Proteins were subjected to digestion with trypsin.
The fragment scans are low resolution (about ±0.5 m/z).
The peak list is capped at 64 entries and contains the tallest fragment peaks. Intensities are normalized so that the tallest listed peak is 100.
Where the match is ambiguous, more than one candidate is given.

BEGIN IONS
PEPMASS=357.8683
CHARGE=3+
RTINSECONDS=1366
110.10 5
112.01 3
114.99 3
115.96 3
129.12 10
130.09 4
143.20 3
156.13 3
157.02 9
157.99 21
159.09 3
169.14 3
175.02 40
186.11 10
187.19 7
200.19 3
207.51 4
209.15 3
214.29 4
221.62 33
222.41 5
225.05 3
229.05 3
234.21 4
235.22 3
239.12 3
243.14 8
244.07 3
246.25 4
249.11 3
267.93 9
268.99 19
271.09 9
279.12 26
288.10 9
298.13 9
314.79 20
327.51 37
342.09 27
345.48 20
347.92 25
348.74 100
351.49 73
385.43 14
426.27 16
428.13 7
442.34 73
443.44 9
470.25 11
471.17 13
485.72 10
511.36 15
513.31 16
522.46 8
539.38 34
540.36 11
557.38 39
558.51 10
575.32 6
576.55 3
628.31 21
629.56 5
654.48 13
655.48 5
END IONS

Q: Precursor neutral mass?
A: Applying (m/z − 1.00728) × 3 yields 1070.583 Da.

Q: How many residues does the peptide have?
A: 9 residues long.

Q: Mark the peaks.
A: 157.02 -> y1-H2O+ | 157.99 -> y1-NH3+ or b3++ | 175.02 -> y1+ | 279.12 -> y4++ | 314.79 -> y5++ or b6++ | 557.38 -> y4+ | 558.51 -> y4+ iso1 | 628.31 -> y5+ or b6+

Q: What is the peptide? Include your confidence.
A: EGQEAILRR
Assignment confidence: 95%
Close rivals: none

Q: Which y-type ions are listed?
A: y1 and y4.

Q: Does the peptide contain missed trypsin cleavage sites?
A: Total missed: 1 (after R8).

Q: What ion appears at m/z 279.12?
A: The peak at m/z 279.12 is y4++: the last 4 residues (ILRR), charge 2+.